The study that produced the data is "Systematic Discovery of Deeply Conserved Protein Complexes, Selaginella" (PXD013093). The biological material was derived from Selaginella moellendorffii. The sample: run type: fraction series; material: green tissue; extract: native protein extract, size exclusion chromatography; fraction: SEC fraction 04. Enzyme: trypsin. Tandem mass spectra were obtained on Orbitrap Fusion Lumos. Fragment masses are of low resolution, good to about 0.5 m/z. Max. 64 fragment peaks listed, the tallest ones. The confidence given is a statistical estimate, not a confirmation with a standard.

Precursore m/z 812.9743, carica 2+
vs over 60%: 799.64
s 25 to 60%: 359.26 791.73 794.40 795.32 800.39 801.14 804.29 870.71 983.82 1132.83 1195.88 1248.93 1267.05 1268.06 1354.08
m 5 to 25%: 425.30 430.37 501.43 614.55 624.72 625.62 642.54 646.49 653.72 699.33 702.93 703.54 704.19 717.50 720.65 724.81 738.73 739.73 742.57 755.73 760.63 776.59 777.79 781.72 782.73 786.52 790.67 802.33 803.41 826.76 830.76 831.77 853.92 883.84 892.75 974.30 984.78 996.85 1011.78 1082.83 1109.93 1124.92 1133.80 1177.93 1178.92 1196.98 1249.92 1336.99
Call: TTILNVLAGQLAASPR
How sure: 99%
Lower-ranked matches: nothing close
PTMs: none; Formula: C71H125N21O22; Intensity explained: 51%; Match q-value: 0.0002; Residues the ladder does not order: T1-N5, P15-R16
Peak labels: 359.26 (y(3)), 430.37 (y(4)), 501.43 (y(5)), 614.55 (y(6)), 642.54 (b(6)), 738.73 (b(7)-17), 742.57 (y(7)), 755.73 (b(7)), 799.64 (y(8)), 804.29 (parent-18(2+)), 826.76 (b(8)), 870.71 (y(9)), 883.84 (b(9)), 983.82 (y(10)), 984.78 (y(10)+i), 1011.78 (b(10)), 1082.83 (y(11)), 1124.92 (b(11)), 1177.93 (b(12)-18), 1178.92 (b(12)-17 or y(12)-18), 1195.88 (b(12)), 1248.93 (b(13)-18), 1267.05 (b(13)), 1268.06 (b(13)+i), 1336.99 (b(14)-17), 1354.08 (b(14))